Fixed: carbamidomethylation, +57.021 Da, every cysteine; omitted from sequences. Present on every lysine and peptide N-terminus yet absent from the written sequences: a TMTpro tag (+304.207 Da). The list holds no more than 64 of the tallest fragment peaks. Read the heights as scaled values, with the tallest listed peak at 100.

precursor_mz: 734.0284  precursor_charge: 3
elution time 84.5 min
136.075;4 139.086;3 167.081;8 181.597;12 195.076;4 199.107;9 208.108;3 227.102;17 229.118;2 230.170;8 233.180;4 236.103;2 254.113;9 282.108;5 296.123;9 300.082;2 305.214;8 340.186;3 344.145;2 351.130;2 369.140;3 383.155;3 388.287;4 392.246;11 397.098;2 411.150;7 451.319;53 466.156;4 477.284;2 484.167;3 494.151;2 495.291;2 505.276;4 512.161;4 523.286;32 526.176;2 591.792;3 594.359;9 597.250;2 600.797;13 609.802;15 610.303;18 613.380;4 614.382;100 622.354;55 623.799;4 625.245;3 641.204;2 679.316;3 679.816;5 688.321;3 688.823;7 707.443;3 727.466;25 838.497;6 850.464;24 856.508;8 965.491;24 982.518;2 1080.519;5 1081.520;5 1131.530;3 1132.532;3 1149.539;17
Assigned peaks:
mz,ion
451.319,y1
614.382,y2
727.466,y3
856.508,y4
477.284,y5^2
392.246,b1
523.286,b2
622.354,b3
850.464,b5
965.491,b6
1080.519,b7
838.497,y4-H2O
505.276,b2-H2O
1149.539,b8-H3PO4
495.291,a2
594.359,a3
199.107,int(PE-CO)
227.102,int(PE)
229.118,int(LD)
340.186,int(PEI)
344.145,int(LDD)
136.075,Y immonium
305.214,tag ion
1081.520,b7 isotope
Proposed sequence: SMVLDDDS(+79.97)PEIYK
Chance of being right: 99%
Mods: phosphorylation on S8 | Chemical formula: C81[13C]14H153N16[15N]4O34PS | Mass error: -1.5 ppm | Cleavages seen: 11 of 12 | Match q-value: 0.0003 | From protein: Nexilin (Nexn, Q7TPW1) | Position in protein: 281-293 | Measured neutral mass: 2199.063 Da | Order not fixed by the main ion series: L4-D5

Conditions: Sampled organism(s): Mus musculus. The sample: strain: Collaborative Cross strains (mixed in multiplex); material: heart; treatment: fasted 6 hours; extract: Fe-NTA phosphopeptide enrichment; multiplexed samples: male and female mice of 58 Collaborative Cross strains plus pooled reference. Digestion of the proteins employed trypsin. Acquired with HCD fragmentation.